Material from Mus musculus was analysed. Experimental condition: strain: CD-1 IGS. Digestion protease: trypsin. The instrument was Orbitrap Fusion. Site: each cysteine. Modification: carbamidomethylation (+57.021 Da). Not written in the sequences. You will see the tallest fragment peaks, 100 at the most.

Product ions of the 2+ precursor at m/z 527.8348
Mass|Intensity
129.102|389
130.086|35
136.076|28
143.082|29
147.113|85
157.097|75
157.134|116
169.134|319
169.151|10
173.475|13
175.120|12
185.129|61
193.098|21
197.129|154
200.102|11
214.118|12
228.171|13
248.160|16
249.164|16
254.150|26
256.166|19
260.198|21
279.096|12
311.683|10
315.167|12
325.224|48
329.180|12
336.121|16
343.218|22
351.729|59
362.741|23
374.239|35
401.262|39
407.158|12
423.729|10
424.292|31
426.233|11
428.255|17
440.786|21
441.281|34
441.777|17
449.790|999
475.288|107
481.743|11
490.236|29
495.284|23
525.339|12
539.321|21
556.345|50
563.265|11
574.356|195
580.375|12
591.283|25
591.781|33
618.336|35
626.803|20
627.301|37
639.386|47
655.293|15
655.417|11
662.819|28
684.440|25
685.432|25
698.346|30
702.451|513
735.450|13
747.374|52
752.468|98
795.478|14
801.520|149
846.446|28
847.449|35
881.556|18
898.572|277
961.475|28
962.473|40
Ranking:
#1 GVPVKVTNIK: 99%
Theoretical neutral mass: 1053.6546 Da | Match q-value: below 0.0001 | Observed mass: 1053.655 Da
Peak annotations: 129.10 a2, 130.09 y1-NH3, 147.11 y1, 157.10 b2, 169.13 int. VP-CO, 197.13 int. VP, 228.17 int. VK, 254.15 b3, 260.20 y2, 315.17 int. VTN, 325.22 int. PVK, 329.18 int. TNI, 343.22 y6-NH3++, 351.73 y6++, 374.24 y3, 401.26 y7++, 424.29 int. VPVK, 440.79 y8-H2O++, 441.28 y8-NH3++, 449.79 y8++, 475.29 y4, 525.34 int. PVKVT, 556.35 y5-H2O, 574.36 y5, 639.39 int. PVKVTN, 684.44 y6-H2O, 702.45 y6, 795.48 b8, 801.52 y7, 898.57 y8
Another precursor seems to contribute: ALAAAGYDVEKNNSR (3+, m/z 526.93): 175.12 y1, 185.13 b2, 256.17 b3, 490.24 y4, 618.34 y5, 747.37 y6, 846.45 y7, 961.48 y8